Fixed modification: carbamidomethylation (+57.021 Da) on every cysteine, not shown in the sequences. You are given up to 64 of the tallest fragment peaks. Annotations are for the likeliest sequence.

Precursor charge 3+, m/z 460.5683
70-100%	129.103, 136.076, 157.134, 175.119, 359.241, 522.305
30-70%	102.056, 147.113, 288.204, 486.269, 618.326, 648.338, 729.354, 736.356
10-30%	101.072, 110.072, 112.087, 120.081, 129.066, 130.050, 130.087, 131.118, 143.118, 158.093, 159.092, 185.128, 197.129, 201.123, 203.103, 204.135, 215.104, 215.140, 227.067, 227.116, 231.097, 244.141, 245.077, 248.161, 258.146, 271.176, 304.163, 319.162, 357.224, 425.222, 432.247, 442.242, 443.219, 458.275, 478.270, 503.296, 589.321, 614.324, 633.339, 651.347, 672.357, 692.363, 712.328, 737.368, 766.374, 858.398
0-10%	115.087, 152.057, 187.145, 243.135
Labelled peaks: 175.119 (y1+), 288.204 (y2+), 359.241 (y3+), 522.305 (y4+), 651.347 (y5+), 766.374 (y6+), 244.141 (b2+), 357.224 (b3+), 486.269 (b4+), 614.324 (b5+), 729.354 (b6+), 858.398 (b7+), 158.093 (y1-NH3+), 271.176 (y2-NH3+), 633.339 (y5-H2O+), 227.116 (b2-NH3+), 712.328 (b6-NH3+), 458.275 (a4+), 101.072 (imm Q), 102.056 (imm E), 112.087 (imm R-NH3), 136.076 (imm Y)
Suggested sequence: SRLEQDEYALR
Probability: 99%
PTMs: none
Calculated mass: 1378.6841 Da
Bonds covered: 9 of 10
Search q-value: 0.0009
Order not shown by the fragments: S1-R2

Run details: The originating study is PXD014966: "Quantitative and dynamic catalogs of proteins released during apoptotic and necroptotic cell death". Organism(s): Homo sapiens. Sample details: treatment: vehicle (DMSO); time: 7 h; method: label-free. Digest: trypsin. Frag. method: HCD.